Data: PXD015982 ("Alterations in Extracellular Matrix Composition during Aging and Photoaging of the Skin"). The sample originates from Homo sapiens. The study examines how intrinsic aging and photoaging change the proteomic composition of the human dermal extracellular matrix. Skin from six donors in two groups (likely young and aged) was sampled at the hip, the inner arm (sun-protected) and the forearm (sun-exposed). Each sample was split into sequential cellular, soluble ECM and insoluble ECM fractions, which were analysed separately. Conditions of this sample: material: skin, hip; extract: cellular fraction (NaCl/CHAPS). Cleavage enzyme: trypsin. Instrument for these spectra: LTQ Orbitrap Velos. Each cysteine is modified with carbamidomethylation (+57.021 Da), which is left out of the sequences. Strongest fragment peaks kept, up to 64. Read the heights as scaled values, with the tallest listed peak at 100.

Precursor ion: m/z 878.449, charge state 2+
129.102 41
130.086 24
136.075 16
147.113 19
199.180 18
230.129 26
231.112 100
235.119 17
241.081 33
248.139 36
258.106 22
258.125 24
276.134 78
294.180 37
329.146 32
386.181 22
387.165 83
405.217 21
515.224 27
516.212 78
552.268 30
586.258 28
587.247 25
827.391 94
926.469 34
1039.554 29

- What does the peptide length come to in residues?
  A total of 14 residues.

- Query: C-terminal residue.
  Lysine (K).

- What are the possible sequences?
  1. QFQEAIIVFQEEFK (0.99)

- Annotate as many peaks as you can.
  y1 at 147.113 | y2 at 294.180 | y4 at 552.268 | y6 at 827.391 | y7 at 926.469 | y8 at 1039.554 | b2 at 276.134 | y1-H2O at 129.102 | y1-NH3 at 130.086 | y3-H2O at 405.217 | b2-H2O at 258.125 | b3-H2O at 386.181 | b3-NH3 at 387.165 | b4-H2O at 515.224 | b4-NH3 at 516.212 | b5-H2O at 586.258 | b5-NH3 at 587.247 | a2 at 248.139 | int(QE) at 258.106 | int(QEA) at 329.146

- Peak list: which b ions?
  b2.

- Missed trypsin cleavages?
  It has none.

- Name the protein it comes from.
  Tetraspanin-8 (TSPAN8, P19075), residues 137 to 150.

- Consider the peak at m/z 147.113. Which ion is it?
  m/z 147.113 corresponds to y1, i.e. the last residue (K), charge 1+.